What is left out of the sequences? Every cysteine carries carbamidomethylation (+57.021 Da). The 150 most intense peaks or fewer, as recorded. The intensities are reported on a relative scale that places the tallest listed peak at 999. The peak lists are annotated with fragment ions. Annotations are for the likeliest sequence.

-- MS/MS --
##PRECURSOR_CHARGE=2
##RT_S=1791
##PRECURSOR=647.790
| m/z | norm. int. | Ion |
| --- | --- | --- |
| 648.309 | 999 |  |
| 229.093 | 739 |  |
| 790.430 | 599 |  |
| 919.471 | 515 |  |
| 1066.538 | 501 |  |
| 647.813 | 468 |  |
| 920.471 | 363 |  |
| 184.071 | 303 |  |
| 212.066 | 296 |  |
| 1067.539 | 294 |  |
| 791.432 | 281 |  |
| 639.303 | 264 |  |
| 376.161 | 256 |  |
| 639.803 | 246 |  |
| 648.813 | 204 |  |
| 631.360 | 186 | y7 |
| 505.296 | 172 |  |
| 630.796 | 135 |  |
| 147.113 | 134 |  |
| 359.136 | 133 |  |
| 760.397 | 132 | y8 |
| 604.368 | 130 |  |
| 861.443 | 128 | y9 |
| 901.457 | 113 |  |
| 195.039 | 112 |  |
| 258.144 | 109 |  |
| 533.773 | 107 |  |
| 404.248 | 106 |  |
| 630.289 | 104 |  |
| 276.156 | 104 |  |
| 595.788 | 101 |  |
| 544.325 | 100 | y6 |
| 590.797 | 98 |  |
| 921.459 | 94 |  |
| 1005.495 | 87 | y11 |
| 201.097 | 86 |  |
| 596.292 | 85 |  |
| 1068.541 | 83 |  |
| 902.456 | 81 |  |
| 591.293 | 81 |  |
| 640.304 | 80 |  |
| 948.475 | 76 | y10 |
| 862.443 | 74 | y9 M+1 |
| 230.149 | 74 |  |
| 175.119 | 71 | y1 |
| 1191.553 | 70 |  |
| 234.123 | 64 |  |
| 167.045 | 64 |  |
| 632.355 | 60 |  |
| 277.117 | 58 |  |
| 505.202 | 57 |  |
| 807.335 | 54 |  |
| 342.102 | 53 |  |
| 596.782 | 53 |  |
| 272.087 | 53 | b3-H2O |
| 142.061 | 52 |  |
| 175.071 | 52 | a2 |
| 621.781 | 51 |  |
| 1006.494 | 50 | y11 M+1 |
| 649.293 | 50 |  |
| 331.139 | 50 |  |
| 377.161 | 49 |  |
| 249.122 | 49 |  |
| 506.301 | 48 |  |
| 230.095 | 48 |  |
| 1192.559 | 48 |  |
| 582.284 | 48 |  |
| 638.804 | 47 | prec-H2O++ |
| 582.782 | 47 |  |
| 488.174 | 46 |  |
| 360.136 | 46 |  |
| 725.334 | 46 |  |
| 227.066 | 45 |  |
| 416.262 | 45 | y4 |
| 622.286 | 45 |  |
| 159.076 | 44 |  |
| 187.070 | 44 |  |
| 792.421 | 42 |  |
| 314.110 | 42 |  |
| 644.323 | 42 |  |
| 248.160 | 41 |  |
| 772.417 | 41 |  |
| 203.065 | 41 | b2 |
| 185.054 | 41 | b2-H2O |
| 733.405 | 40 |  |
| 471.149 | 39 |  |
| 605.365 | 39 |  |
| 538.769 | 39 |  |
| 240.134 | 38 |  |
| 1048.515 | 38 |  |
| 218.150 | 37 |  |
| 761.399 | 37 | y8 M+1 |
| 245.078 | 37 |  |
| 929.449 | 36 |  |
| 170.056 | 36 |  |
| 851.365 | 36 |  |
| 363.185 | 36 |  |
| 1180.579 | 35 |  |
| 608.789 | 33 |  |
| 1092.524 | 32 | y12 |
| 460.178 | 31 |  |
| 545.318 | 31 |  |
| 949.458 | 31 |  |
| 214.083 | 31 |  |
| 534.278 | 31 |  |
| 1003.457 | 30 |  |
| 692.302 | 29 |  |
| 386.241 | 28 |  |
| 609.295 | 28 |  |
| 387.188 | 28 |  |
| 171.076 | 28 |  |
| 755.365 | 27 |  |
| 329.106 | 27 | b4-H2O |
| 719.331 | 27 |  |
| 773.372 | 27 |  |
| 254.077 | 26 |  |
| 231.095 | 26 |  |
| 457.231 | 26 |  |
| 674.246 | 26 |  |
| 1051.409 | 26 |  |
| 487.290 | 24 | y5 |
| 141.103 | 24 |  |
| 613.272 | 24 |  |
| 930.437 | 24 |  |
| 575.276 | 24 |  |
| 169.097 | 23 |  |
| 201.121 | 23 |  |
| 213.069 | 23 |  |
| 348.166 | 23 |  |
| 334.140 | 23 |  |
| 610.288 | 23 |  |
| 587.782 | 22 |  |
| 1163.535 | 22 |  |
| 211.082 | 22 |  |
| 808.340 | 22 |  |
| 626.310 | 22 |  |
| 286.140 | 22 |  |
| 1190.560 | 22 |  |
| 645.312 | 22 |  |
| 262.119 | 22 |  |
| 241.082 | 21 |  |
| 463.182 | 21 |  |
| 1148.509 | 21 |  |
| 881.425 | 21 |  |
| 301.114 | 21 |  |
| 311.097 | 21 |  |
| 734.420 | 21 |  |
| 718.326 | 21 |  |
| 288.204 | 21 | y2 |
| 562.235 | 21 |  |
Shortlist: {"DSSGSTESGAGAIR": "fairly confident, 90%"}
Molecular formula: C49H83N17O24 | Monoisotopic mass: 1293.5797 Da | Matched intensity: 10% | Backbone bonds with an ion: 11 of 13 | Source protein: ATPase inhibitor, mitochondrial (Atp5if1, G3H1Z3) | Location: 28-41 | Stretches of unproven order: D1-S2, G11-A12

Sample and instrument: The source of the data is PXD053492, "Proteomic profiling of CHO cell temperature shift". The biological source of the sample is Cricetulus griseus. Cells were lysed in RIPA buffer with sonication, then digested with trypsin by semi-automated SP3. Peptides were separated by nano C18 reversed-phase LC with a 150 min gradient and analysed by Orbitrap DDA (top 20 HCD) in positive mode. Sample details: strain: CHO-K1 (monoclonal antibody producing); material: cells; medium: SFM-II; treatment: 37 °C (no shift). Proteolysis was carried out with trypsin. The peptide ions were fragmented by HCD; the mass spectrometer was Orbitrap Eclipse.